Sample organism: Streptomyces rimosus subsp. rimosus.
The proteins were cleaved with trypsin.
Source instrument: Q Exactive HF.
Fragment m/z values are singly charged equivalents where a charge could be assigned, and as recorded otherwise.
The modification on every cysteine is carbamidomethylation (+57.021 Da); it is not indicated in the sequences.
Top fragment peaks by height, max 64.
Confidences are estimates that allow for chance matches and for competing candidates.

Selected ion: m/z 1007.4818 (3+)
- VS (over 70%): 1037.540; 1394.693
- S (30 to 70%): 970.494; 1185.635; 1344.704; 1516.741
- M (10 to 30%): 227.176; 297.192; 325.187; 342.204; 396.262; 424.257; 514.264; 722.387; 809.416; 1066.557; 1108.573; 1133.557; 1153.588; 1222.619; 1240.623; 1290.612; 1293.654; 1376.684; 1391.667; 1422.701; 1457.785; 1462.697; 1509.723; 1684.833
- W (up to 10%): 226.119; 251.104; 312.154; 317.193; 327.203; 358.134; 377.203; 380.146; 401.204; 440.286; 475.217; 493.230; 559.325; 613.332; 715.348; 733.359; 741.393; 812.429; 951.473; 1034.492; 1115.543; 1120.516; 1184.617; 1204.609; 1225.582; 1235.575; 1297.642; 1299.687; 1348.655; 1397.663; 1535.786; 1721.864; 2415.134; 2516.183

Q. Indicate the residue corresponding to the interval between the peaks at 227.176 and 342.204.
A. The residue mass of aspartate (D) is 115.027, which matches the gap of 115.028.

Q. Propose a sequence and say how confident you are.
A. IIDYTGSTEFGDWLEANAPQAQVHTEK [confident, 99%]

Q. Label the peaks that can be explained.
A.
227.176,b_2+
342.204,b_3+
377.203,y_3+
380.146,int(DYT)
493.230,int(IDYT)
514.264,y_4+
613.332,y_5+
741.393,y_6+
812.429,y_7+
1037.540,y_9+
1108.573,y_10+
1204.609,y_11-H2O+
1222.619,y_11+
1293.654,y_12+
1422.701,y_13+
1535.786,y_14+
1721.864,y_15+
2415.134,y_22+
2516.183,y_23+

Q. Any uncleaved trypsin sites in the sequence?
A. Count: 0.